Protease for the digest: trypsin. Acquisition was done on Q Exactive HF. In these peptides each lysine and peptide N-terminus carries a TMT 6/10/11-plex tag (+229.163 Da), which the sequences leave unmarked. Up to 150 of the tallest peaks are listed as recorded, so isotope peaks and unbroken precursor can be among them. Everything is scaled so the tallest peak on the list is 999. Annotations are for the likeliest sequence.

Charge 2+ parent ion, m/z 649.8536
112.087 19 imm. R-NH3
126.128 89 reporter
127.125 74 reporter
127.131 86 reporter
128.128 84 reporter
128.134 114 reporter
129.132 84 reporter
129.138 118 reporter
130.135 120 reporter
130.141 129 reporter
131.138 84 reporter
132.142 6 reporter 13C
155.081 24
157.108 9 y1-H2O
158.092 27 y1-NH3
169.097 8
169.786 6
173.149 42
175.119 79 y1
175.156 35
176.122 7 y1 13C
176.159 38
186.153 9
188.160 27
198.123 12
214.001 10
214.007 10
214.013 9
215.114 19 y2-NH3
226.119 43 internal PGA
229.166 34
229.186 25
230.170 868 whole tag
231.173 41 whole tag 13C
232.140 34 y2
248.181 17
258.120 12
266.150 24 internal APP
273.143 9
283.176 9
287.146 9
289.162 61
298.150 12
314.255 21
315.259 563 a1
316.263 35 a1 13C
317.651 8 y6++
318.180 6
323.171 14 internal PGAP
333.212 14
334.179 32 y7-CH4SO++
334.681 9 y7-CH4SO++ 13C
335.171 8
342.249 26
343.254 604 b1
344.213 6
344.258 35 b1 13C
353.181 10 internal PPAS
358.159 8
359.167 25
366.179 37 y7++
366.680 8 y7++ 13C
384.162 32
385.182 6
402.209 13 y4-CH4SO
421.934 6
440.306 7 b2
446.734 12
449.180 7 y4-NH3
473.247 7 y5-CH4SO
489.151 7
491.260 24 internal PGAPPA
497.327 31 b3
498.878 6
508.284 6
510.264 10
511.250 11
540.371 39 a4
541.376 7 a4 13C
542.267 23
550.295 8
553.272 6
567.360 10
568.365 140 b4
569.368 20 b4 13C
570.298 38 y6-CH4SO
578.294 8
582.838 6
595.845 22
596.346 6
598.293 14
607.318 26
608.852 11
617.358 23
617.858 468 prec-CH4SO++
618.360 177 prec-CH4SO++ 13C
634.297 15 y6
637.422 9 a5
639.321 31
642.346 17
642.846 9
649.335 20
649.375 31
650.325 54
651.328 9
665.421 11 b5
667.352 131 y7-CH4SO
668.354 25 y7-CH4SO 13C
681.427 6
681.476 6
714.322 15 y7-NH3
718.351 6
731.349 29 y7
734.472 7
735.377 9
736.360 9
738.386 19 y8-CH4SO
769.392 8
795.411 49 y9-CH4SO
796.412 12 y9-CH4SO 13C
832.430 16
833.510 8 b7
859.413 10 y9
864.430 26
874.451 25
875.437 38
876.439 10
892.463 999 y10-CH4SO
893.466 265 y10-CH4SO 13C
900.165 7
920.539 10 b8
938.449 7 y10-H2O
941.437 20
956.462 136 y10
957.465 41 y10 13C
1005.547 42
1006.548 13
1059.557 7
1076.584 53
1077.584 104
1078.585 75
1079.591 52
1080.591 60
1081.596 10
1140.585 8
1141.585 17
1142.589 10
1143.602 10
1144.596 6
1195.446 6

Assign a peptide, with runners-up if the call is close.
IPGAPPASM[Oxidation]GR
P(correct): 99%

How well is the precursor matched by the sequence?
The calculated value is m/z 649.8580, and the resulting error is -6.8 ppm.

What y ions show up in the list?
y1, y2, y6, y7, y9 and y10.

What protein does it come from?
Rab GDP dissociation inhibitor (GDI2, A0A9L0TG45), residues 80 to 90 (not unique: other genes encoding it, 1).